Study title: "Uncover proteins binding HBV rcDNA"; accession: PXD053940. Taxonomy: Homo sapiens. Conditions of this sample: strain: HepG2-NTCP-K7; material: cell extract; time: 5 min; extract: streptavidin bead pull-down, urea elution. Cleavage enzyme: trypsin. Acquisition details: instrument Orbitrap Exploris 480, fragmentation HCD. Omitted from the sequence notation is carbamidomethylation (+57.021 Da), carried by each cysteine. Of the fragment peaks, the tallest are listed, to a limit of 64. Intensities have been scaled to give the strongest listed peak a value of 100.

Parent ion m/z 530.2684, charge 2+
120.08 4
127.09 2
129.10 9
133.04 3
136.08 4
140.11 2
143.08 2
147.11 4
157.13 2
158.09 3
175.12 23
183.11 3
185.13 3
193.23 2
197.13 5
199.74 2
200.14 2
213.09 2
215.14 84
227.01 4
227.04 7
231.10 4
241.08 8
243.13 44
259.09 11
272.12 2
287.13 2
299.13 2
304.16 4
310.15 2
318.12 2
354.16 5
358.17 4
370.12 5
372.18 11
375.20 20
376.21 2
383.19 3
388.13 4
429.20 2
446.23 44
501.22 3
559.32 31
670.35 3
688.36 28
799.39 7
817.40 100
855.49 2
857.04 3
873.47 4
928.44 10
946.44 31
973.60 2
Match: LEEELAAER - near certain
PTMs: none
Elemental formula: C44H74N12O18
Calculated monoisotopic mass: 1058.5244 Da
Precursor mass error: -2.0 ppm
Bond coverage: 8 of 8
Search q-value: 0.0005
Peak assignments: 175.12 (y1), 304.16 (y2), 375.20 (y3), 446.23 (y4), 559.32 (y5), 688.36 (y6), 817.40 (y7), 946.44 (y8), 243.13 (b2), 372.18 (b3), 501.22 (b4), 158.09 (y1-NH3), 287.13 (y2-NH3), 358.17 (y3-NH3), 429.20 (y4-NH3), 670.35 (y6-H2O), 799.39 (y7-H2O), 928.44 (y8-H2O), 354.16 (b3-H2O), 215.14 (a2), 143.08 (AA internal), 157.13 (LA-CO internal), 185.13 (LA internal), 231.10 (EE-CO internal), 241.08 (EE-H2O internal), 259.09 (EE internal), 272.12 (AAE internal), 370.12 (EEE-H2O internal), 388.13 (EEE internal)